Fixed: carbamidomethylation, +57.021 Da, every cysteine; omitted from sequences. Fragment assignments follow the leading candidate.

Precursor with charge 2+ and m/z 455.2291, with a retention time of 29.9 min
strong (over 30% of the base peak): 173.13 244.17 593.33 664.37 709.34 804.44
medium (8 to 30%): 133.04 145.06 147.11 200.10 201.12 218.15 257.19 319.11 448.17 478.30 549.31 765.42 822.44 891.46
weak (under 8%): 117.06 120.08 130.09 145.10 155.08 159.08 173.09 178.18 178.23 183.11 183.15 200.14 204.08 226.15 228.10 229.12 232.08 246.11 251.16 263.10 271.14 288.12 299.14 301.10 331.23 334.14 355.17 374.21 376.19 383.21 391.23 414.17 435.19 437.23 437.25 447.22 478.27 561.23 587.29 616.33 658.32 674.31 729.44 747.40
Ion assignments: y_1 (147.11), y_2 (244.17), y_3 (391.23), y_4 (478.27), y_5 (549.31), y_6 (709.34), y_6(2+) (355.17), b_2 (201.12), y_1-NH3 (130.09), y_2-H2O (226.15), y_3-NH3 (374.21), b_2-H2O (183.11), a_2 (173.13), int CAS-H2O (301.10), int CAS (319.11), Imm-F (120.08), Imm-C(cam) (133.04)
Candidate: SICASFPK (prob. 99%)
Modified residues: only the fixed ones; Calculated monoisotopic mass: 908.4426 Da; Precursor mass error: +1.2 ppm; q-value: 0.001; Neutral mass: 908.444 Da; Residues the ladder does not order: S1-I2
Another precursor seems to contribute: SGTADFLAK, 2+, precursor 455.24. Ions: b_2 (145.06), y_2 (218.15), b_3 (246.11), y_3 (331.23), y_5 (593.33), y_6 (664.37), y_7 (765.42), y_8 (822.44)

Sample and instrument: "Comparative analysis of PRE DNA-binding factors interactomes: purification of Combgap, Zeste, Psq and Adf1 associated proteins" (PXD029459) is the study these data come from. The biological material was derived from Drosophila melanogaster. Sample details: strain: S2 cells; material: nuclear extract; extract: immunoprecipitation eluate. Protease used: trypsin. The experiment used Orbitrap Fusion Lumos as its mass spectrometer.